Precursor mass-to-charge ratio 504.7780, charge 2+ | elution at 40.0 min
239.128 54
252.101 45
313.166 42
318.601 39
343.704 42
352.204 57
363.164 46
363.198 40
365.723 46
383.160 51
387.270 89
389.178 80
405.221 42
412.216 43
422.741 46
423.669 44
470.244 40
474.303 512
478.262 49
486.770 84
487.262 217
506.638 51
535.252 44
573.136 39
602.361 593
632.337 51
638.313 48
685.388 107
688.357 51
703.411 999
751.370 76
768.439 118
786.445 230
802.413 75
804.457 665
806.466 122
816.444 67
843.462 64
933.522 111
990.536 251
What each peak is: y6 = 703.411; y7 = 804.457; y5 = 602.361; y4 = 474.303; y7-H2O = 786.445; y8-H2O = 933.522; y3 = 387.270; b4-H2O = 389.178; y6++ = 352.204; b5 = 535.252
ID: GFTTQSLVR - high, 99%
PTMs: none | Chemical formula: C44H73N13O14 | Explained intensity: 62% | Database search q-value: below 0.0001 | Source protein: Iron complex outermembrane recepter protein (SAMN05444388_11291, A0A1M5TY00) | Order not shown by the fragments: G1-F2, L7-R9

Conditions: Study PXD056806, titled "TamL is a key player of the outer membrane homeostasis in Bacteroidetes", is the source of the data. Organism(s): Flavobacterium johnsoniae. Sample conditions: medium: CYE medium. Protein cleavage by trypsin. MS used: timsTOF Pro.